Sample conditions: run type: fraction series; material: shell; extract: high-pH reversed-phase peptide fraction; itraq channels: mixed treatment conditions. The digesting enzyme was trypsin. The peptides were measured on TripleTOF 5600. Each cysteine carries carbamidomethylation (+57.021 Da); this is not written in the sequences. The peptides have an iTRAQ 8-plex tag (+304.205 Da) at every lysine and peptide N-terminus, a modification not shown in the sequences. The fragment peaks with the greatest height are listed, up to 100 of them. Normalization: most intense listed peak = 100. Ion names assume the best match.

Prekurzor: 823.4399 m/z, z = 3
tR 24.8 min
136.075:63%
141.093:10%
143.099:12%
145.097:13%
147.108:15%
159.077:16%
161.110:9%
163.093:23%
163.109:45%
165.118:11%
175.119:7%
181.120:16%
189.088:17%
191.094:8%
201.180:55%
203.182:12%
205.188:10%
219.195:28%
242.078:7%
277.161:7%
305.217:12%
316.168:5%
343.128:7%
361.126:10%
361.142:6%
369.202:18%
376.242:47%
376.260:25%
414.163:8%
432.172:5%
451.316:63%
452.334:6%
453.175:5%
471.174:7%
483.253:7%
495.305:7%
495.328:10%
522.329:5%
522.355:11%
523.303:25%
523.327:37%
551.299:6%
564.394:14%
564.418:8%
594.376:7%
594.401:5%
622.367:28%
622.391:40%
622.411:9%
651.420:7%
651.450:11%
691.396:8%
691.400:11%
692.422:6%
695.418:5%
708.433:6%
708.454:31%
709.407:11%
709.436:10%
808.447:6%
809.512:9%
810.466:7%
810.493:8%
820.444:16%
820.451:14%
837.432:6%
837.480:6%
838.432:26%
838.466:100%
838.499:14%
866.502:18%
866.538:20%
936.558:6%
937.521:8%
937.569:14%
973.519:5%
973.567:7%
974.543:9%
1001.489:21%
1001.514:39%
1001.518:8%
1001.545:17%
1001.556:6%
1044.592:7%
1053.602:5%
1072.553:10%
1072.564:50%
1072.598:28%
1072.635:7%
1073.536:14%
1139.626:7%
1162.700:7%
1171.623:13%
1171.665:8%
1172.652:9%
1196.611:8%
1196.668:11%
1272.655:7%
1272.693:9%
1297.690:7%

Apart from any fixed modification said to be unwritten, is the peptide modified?
The answer is no.

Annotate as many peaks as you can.
136.075 immonium Y | 305.217 cleaved tag | 451.316 y1+ | 495.328 a2+ | 523.327 b2+ | 564.394 y2+ | 594.401 a3+ | 622.391 b3+ | 691.400 b4-H2O+ | 708.454 y4+ | 709.407 b4+ | 809.512 y5+ | 810.466 a5+ | 820.451 b5-H2O+ | 838.466 b5+ | 866.538 y6+ | 937.569 y7+ | 973.519 y17++ | 1001.518 b6+ | 1072.564 b7+ | 1139.626 y9+ | 1171.623 b8+ | 1272.693 b9+ | 1297.690 y11+

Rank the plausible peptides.
AFVSEYAVTGSDAGTGSLK
Match probability: 99%

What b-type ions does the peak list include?
b2, b3, b4, b5, b6, b7, b8 and b9.